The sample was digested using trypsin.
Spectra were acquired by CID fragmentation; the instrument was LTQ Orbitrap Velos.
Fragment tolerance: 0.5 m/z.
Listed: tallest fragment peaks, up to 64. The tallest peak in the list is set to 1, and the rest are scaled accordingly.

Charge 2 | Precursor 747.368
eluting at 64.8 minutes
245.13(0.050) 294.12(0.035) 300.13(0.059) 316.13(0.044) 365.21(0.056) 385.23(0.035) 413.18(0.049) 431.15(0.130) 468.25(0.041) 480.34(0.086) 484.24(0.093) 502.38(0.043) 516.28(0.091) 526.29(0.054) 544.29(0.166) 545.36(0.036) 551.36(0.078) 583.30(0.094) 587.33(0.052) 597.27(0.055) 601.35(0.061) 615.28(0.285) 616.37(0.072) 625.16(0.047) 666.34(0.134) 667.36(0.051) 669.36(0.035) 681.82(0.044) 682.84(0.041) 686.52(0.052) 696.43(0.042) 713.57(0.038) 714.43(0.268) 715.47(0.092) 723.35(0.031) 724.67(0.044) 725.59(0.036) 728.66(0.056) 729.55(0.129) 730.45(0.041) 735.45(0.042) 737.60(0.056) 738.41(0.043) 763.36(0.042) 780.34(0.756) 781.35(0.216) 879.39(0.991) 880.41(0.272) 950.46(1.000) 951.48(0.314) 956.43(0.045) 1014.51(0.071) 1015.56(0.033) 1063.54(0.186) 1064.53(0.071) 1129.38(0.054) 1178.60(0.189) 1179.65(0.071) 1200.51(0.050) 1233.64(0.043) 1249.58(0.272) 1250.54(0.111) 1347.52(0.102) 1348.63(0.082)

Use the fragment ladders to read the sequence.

With a charge of 2+, the precursor at m/z 747.368 amounts to 1492.721 Da as a neutral molecule.

y ions: C-terminus first, starting mass water plus a proton (19.018):
y2 294.12: +275.10 = a mass that would fit F + K/Q, or K/Q + M(+15.99)
y3 365.21: +71.09 = A
y4 480.34: +115.13 = D
y5 551.36: +71.02 = A
y6 666.34: +114.98 = D
y7 780.34: +114.00 = N
y8 879.39: +99.05 = V
y9 950.46: +71.07 = A
y10 1063.54: +113.08 = L/I
y11 1178.60: +115.06 = D
y12 1249.58: +70.98 = A
MH+ exceeds the last y ion by 244.15, corresponding to a mass that would fit D + E, or F + P, or L/I + M, or M(+15.99) + P

b series read N-terminus first; origin at a proton (1.007):
b2 245.13: +244.12 = a mass that would fit D + E, or F + P, or L/I + M, or M(+15.99) + P
b3 316.13: +71.00 = A
b4 431.15: +115.02 = D
b5 544.29: +113.14 = L/I
b6 615.28: +70.99 = A
b7 714.43: +99.15 = V
b? 1014.51: +300.08 = a mass that would fit H + Y, or N + W
b? 1129.38: +114.87 = D
b? 1200.51: +71.13 = A
b? 1347.52: +147.01 = F
Spacing between the final b ion and MH+ minus water: 128.20 = K/Q

Reading, N- to C-terminus: {244.12}ADLAVNDADAF(K/Q) (unresolved stretches are given as masses). L is written for L/I.

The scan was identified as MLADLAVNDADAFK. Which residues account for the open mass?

ML weighs 244.125, for the gap of 244.12.
Calculated mass 1492.723 Da; observed 1492.721 Da.

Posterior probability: 99%
Matched peaks:
y2 +FK: 294.12
y3 +A: 365.21
y4 +D: 480.34
y5 +A: 551.36
y6 +D: 666.34
y7 +N: 780.34
y8 +V: 879.39
y9 +A: 950.46
y10 +L: 1063.54
y11 +D: 1178.60
y12 +A: 1249.58
y13++ +L: 681.82
b2 +ML: 245.13
b3 +A: 316.13
b4 +D: 431.15
b5 +L: 544.29
b6 +A: 615.28
b7 +V: 714.43
b10 +NDA: 1014.51
b11 +D: 1129.38
b12 +A: 1200.51
b13 +F: 1347.52
y7-NH3: 763.36
b4-H2O: 413.18
b5-H2O: 526.29
b6-H2O: 597.27
b7-H2O: 696.43
a5: 516.28
a6: 587.33
b5 isotope: 545.36
b6 isotope: 616.37
y6 isotope: 667.36
b7 isotope: 715.47
y7 isotope: 781.35
y8 isotope: 880.41
y9 isotope: 951.48
b10 isotope: 1015.56
y10 isotope: 1064.53
y11 isotope: 1179.65
y12 isotope: 1250.54
b13 isotope: 1348.63